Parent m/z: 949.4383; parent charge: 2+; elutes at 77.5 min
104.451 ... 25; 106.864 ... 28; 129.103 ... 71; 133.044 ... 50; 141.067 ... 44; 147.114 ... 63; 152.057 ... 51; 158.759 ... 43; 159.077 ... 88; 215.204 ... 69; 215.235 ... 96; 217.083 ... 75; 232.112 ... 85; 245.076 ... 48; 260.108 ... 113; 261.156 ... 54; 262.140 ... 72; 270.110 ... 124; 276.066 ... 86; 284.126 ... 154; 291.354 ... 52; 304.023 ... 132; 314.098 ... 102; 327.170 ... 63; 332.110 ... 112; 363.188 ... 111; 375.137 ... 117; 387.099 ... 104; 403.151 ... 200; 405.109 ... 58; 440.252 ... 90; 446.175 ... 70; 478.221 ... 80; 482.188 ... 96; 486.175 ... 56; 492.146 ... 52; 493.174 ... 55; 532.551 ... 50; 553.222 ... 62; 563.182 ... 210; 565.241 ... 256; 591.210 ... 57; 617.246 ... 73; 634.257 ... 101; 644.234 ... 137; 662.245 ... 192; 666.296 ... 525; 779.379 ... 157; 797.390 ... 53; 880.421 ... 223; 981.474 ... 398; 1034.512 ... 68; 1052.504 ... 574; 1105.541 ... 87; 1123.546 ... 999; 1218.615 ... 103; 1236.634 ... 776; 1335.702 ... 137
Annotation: y1 +K = 147.114, y2 +D = 262.140, y3 +T = 363.188, y4 +D = 478.221, y5 +S = 565.241, y6 +T = 666.296, y7 +I = 779.379, y8 +T = 880.421, y9 +T = 981.474, y10 +A = 1052.504, y11 +A = 1123.546, y12 +I = 1236.634, y13 +V = 1335.702, b2 +AS = 159.077, b4 +ED = 403.151, b5 +C(+57.02) = 563.182, b6 +V = 662.245, y1-H2O = 129.103, y10-H2O = 1034.512, y11-H2O = 1105.541, y12-H2O = 1218.615, b2-H2O = 141.067, b3-H2O = 270.110, b6-H2O = 644.234, int. SE = 217.083, int. C(+57.02)V-CO = 232.112, int. ED = 245.076, int. C(+57.02)V = 260.108, int. DC(+57.02) = 276.066, int. SED-H2O = 314.098, int. SED = 332.110, int. EDC(+57.02)-H2O = 387.099, int. EDC(+57.02) = 405.109, immonium C(cam) = 133.044
Call: ASEDC(+57.02)VIAATTITSDTDK, probability 99%
Formula: C76H128N20O34S; Theoretical neutral mass: 1896.8623 Da; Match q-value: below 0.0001; Source protein: DNA gyrase subunit A (gyrA, A0ABN0BA72); Protein positions: 694-711; Organism: Helicobacter cinaedi; Precursor neutral mass: 1896.862 Da

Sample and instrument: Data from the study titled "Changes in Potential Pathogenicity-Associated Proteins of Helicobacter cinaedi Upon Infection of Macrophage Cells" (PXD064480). Organism(s): Helicobacter cinaedi CCUG 18818 = ATCC BAA-847. Conditions of this sample: strain: ATCC BAA-847. Digestion of the proteins employed trypsin. Measurements were performed with Q Exactive HF as the instrument.